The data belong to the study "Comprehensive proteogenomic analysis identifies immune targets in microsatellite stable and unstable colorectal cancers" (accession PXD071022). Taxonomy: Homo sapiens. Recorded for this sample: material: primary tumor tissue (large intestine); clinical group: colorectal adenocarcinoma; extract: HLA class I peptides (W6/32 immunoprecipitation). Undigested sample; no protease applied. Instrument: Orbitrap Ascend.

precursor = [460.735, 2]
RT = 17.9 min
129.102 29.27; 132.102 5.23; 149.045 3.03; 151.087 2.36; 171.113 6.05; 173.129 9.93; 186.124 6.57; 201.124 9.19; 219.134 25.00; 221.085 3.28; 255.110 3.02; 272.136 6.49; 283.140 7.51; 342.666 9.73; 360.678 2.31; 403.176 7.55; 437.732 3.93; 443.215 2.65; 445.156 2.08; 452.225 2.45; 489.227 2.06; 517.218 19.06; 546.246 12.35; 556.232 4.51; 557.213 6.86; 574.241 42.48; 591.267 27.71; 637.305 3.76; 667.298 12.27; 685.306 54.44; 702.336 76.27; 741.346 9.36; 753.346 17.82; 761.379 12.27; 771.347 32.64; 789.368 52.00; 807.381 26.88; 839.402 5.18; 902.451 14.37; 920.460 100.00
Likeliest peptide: RDMNGKSL
Assignment confidence: very strong
Molecular formula: C36H65N13O13S; Calculated monoisotopic mass: 919.4546 Da; Bond coverage: 6 of 7; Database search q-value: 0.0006; Observed mass: 919.455 Da
Fragment annotation:
129.102 29.27 = none; 132.102 5.23 = y1; 149.045 3.03 = none; 151.087 2.36 = none; 171.113 6.05 = none; 173.129 9.93 = none; 186.124 6.57 = internal GK; 201.124 9.19 = y2-H2O; 219.134 25.00 = y2; 221.085 3.28 = none; 255.110 3.02 = b2-NH3; 272.136 6.49 = b2; 283.140 7.51 = none; 342.666 9.73 = b6-H2O 2+; 360.678 2.31 = none; 403.176 7.55 = b3; 437.732 3.93 = none; 443.215 2.65 = none; 445.156 2.08 = none; 452.225 2.45 = precursor-NH3 2+; 489.227 2.06 = a4; 517.218 19.06 = b4; 546.246 12.35 = a5; 556.232 4.51 = b5-H2O; 557.213 6.86 = b5-NH3; 574.241 42.48 = b5; 591.267 27.71 = none; 637.305 3.76 = none; 667.298 12.27 = none; 685.306 54.44 = b6-NH3; 702.336 76.27 = b6; 741.346 9.36 = none; 753.346 17.82 = none; 761.379 12.27 = none; 771.347 32.64 = none; 789.368 52.00 = b7; 807.381 26.88 = none; 839.402 5.18 = none; 902.451 14.37 = none; 920.460 100.00 = precursor